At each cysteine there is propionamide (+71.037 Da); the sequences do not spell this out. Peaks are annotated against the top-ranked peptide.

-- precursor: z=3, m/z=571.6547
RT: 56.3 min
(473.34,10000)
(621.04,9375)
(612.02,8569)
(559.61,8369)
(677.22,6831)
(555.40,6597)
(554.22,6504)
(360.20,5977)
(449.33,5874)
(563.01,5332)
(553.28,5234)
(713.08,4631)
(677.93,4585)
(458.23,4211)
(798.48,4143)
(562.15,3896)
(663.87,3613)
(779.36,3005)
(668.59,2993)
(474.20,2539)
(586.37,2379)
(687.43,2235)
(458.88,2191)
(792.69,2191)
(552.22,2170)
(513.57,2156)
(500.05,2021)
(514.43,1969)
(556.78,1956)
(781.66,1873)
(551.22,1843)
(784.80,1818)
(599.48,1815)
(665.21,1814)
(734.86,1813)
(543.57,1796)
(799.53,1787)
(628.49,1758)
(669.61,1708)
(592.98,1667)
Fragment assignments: 360.20 is y3 | 458.23 is y8^2 | 473.34 is y4 | 474.20 is y4 iso1 | 586.37 is y5 | 621.04 is b11^2 | 668.59 is b12-H2O^2 | 687.43 is y6 | 713.08 is b13^2 | 798.48 is b7 | 799.53 is b7 iso1
Plausible peptides: {"YIHVIATPMTLIANR": 0.99}
Formula: C78H129N21O20S | Theoretical neutral mass: 1711.9443 Da | Cleavages seen: 6 of 14 | Precursor neutral mass: 1711.942 Da

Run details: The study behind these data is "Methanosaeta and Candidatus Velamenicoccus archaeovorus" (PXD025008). The sample: run type: fraction series; organism: Methanosaeta and Candidatus Velamenicoccus archaeovorus (enrichment culture); material: cells; medium: methanogenic medium with limonene as carbon source; fraction: gel slice 10. The proteins had been digested by trypsin. Spectra from LTQ Orbitrap Velos, fragmentation method CID. Fragment m/z values are accurate only to about 0.5.